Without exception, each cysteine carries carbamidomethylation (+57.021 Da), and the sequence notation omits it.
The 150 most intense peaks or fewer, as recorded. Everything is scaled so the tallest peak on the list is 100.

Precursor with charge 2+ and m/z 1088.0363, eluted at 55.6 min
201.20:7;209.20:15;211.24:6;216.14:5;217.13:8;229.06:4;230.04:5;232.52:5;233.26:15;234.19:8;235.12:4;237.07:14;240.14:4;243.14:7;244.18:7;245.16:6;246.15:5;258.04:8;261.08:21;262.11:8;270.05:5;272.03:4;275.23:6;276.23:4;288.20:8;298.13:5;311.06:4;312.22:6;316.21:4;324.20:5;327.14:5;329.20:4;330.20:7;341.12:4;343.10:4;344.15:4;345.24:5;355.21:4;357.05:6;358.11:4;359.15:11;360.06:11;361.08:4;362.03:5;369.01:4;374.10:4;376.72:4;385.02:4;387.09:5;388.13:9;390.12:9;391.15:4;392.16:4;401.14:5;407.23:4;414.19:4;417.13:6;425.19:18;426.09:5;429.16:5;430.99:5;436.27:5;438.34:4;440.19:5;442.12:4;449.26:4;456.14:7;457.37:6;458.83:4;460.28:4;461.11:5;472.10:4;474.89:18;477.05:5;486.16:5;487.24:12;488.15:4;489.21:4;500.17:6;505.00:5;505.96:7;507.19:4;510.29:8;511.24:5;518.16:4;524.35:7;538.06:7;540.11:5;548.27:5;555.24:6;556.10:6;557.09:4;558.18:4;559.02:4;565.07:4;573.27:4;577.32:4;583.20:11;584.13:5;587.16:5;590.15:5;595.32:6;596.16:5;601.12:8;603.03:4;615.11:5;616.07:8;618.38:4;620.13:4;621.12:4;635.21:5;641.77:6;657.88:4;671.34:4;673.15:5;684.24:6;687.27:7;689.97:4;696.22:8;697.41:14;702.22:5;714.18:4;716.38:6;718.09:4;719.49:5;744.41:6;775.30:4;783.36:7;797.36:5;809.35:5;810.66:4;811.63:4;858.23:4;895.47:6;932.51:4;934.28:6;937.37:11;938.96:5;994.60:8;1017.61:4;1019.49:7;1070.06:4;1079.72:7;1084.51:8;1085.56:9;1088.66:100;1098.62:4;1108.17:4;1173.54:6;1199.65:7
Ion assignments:
m/z 261.08: b2
m/z 425.19: y3
m/z 937.37: y8
m/z 390.12: b3
m/z 696.22: y6
m/z 1084.51: y9
m/z 262.11: y2
m/z 1199.65: y10
m/z 524.35: y4
m/z 595.32: y5
m/z 548.27: b5
m/z 426.09: y3 M+1
m/z 809.35: y7
Ranking:
#1 FLESAADIEDFQLTAVYSR [confident, 99%]
Chemical formula: C98H147N23O33
Error: +2.2 ppm
Bonds covered: 12 of 18
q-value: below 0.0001
Protein: scyllo-inositol 2-dehydrogenase (NADP(+)) IolU (iolU, O05265)
Organism: Bacillus subtilis

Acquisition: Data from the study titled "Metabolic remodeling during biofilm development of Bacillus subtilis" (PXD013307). The sample was prepared from Bacillus subtilis subsp. subtilis NCIB 3610 = ATCC 6051 = DSM 10. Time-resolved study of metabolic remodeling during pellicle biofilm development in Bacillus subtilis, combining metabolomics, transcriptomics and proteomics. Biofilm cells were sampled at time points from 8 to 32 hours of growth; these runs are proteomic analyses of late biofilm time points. Sample conditions: strain: NCIB 3610; material: pellicle biofilm cells; time: 28 h. The digest was prepared with trypsin. Fragmentation by HCD. Fragment m/z values are accurate only to about 0.5.